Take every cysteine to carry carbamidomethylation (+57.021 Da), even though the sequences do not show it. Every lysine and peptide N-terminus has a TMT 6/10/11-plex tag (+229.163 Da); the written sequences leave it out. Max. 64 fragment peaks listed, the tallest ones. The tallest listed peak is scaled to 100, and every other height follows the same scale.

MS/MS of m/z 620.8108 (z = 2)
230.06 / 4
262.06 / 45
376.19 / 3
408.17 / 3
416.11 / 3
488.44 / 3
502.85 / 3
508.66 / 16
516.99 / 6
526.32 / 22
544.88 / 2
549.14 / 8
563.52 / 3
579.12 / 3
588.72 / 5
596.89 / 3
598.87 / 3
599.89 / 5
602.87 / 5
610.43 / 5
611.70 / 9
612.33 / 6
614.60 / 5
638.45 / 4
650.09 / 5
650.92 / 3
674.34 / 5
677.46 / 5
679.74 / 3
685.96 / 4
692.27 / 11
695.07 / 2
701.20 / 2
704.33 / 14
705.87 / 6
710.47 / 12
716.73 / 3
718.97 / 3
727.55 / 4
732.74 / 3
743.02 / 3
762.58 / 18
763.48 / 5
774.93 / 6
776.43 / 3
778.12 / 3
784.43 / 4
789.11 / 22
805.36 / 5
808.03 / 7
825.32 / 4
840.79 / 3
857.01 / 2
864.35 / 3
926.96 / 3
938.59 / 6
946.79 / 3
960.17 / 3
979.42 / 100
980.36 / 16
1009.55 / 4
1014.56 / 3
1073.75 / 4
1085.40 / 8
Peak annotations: 262.06 [y2], 549.14 [y5], 825.32 [y7], 416.11 [b1], 692.27 [b3], 864.35 [b5], 979.42 [b6], 674.34 [b3-H2O], 611.70 [precursor-H2O^2+], 980.36 [b6 13C]
Sequence: WFEATDSR, 95%
Mods: only the fixed ones
Formula: C53[13C]4H82N13[15N]O17
Theoretical neutral mass: 1239.6087 Da
Error: -1.3 ppm
Matched intensity: 41%
Bonds covered: 4 of 7
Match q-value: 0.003
Taxon: Homo sapiens
Neutral mass: 1239.607 Da

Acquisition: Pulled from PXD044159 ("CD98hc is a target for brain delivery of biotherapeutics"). Organism of origin: Homo sapiens. Proteolysis was carried out with trypsin. The measurements used Orbitrap Fusion as the mass spectrometer and CID for fragmentation. Fragment masses are of low resolution, good to about 0.5 m/z.